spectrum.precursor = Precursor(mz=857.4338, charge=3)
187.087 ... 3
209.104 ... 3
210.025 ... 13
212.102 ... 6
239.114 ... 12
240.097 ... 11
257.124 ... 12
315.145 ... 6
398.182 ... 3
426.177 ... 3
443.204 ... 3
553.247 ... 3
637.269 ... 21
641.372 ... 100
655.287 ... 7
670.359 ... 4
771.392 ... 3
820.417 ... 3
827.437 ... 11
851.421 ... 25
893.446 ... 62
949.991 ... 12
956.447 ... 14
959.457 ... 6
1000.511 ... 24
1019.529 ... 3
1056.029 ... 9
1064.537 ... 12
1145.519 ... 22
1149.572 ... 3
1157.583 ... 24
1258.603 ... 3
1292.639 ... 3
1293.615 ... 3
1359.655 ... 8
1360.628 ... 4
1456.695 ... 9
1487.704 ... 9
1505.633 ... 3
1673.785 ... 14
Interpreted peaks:
- 239.114: b2-H2O
- 240.097: b2-NH3
- 257.124: b2
- 315.145: internal QW
- 426.177: b3-NH3
- 443.204: b3
- 553.247: b4-H2O
- 641.372: y5
- 655.287: b5-NH3
- 670.359: y11++
- 771.392: y13++
- 827.437: y7
- 851.421: prec-H2O+++
- 893.446: y15++
- 949.991: y16++
- 956.447: b16-H2O++
- 1000.511: y17++
- 1056.029: y18-NH3++
- 1064.537: y18++
- 1157.583: y19++
Best match: QQWQTLPFSDRQIDADPQLQR 90%
Elemental formula: C112H172N34O36 | Monoisotopic mass: 2569.2673 Da | Error: +4.8 ppm | Bonds covered: 9 of 20 | Residues whose order the peaks leave open: P7-F8, S9-D10, R11-D14, A15-D16, P17-R21

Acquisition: organism=Pseudomonas aeruginosa PAO1. Recorded for this sample: strain: PAO1; material: cell lysate; medium: iron-starvation medium. Digestion enzyme: trypsin. Instrument of acquisition: Q Exactive.